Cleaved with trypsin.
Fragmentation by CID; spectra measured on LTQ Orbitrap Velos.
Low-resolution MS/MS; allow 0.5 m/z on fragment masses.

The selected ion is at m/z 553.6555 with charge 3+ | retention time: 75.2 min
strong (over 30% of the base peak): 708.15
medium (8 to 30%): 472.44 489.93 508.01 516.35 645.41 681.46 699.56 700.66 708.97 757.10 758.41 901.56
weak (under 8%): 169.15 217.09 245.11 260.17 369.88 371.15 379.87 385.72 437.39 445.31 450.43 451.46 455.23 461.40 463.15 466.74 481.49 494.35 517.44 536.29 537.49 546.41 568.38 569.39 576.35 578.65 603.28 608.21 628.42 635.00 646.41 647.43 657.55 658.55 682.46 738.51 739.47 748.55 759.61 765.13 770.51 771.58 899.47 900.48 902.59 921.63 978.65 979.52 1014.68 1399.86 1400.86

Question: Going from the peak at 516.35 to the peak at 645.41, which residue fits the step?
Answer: Difference 129.06, in line with glutamate (E) (residue mass 129.04).

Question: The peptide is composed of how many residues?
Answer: 15 residues long.

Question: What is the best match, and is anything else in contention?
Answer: LMPIIIGYLEANAIK (confidence 99%)

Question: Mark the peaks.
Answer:
708.15,y13²⁺
645.41,y6
681.46,b6
757.10,b14²⁺
508.01,b9²⁺
901.56,b8
516.35,y5
758.41,y7
489.93,y9²⁺
738.51,b7
379.87,y7²⁺
245.11,b2
568.38,b5
646.41,y6 M+1
451.46,b8²⁺
445.31,y4
461.40,y8²⁺
217.09,a2
902.59,b8 M+1
682.46,b6 M+1
517.44,y5 M+1
978.65,y9
369.88,b7²⁺
739.47,b7 M+1
437.39,b4-H2O
569.39,b5 M+1
921.63,y8
1014.68,b9
979.52,y9 M+1

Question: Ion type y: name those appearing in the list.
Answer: y4, y5, y6, y7, y8, y9 and y13.

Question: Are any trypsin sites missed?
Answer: None.

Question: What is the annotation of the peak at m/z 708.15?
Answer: The peak at m/z 708.15 belongs to y13²⁺, i.e. the last 13 residues (PIIIGYLEANAIK), charge 2+.